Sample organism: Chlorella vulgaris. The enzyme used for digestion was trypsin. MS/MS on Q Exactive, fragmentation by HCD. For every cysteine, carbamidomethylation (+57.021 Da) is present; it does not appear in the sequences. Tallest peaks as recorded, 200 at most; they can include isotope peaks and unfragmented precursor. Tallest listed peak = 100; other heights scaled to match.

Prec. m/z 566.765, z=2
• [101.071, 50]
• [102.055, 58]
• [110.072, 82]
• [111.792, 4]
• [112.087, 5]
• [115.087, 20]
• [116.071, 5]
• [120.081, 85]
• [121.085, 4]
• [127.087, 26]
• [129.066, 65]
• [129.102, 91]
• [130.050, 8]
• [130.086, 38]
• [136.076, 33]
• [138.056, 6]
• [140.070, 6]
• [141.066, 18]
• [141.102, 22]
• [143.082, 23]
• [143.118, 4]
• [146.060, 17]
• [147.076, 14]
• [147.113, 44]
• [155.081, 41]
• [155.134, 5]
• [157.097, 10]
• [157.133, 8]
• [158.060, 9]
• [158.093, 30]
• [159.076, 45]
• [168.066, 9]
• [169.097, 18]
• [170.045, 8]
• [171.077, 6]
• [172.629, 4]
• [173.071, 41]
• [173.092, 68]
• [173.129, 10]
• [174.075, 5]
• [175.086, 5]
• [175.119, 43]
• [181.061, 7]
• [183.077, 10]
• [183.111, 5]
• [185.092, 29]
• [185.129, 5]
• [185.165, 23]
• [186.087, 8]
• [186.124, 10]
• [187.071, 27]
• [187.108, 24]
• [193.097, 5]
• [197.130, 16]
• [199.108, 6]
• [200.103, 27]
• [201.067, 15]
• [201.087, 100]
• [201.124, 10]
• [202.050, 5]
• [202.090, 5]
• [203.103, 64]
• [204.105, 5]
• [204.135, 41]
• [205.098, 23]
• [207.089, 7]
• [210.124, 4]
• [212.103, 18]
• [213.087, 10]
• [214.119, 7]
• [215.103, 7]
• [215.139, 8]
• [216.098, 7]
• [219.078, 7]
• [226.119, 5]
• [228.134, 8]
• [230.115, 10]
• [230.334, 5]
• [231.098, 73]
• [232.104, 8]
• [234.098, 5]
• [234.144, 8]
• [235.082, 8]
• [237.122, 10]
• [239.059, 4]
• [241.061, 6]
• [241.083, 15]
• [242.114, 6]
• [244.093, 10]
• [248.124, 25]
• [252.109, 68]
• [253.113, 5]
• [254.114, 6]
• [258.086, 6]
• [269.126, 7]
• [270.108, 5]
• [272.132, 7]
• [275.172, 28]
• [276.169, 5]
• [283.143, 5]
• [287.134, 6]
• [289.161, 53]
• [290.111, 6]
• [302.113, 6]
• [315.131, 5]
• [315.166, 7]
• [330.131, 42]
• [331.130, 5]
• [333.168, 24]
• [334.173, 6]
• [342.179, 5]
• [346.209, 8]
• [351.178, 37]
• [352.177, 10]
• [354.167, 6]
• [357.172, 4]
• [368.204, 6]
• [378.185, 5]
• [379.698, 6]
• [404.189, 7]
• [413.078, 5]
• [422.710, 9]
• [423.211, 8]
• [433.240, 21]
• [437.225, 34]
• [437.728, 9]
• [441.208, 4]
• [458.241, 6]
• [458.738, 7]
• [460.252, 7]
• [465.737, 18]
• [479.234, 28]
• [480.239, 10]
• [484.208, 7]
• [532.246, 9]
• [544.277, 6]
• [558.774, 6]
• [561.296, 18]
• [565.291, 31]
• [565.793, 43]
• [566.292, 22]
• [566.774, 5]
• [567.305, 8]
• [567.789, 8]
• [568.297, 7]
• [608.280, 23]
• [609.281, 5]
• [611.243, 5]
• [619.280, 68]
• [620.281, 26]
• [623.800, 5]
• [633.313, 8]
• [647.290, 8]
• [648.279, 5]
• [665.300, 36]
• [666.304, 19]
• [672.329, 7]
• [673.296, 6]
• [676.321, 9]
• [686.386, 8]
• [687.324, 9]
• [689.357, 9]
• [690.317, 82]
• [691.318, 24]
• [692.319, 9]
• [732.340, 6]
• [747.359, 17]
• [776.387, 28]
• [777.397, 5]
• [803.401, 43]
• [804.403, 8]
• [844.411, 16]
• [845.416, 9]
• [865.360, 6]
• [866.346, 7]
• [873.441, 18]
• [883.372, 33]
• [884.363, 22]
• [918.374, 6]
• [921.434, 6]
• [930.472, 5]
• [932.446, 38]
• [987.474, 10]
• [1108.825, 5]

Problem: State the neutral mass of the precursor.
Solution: It comes to 1131.515 Da, via (m/z − 1.00728) × 2.

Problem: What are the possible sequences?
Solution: AEELASQDNR - very high

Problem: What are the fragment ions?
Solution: 101.071 immonium Q | 102.055 immonium E | 112.087 immonium R-NH3 | 158.093 y1-NH3 | 173.092 a2 | 175.119 y1 | 183.077 b2-H2O | 201.087 b2 | 202.090 b2 iso1 | 269.126 int. ASQ-H2O | 272.132 y2-NH3 | 287.134 int. ASQ | 289.161 y2 | 330.131 b3 | 404.189 y3 | 532.246 y4 | 619.280 y5 | 620.281 y5 iso1 | 673.296 y6-NH3 | 690.317 y6 | 691.318 y6 iso1 | 692.319 y6 iso2 | 803.401 y7 | 804.403 y7 iso1 | 932.446 y8

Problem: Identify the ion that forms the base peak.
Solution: m/z 201.087 represents b2, namely the first 2 residues (AE), charge 1+.

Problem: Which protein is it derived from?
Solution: C2 domain-containing protein (D9Q98_006844, A0A9D4TIZ3), residues 172 to 181.

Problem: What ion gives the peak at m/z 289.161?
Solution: Peak m/z 289.161 -> y2: the last 2 residues (NR), charge 1+.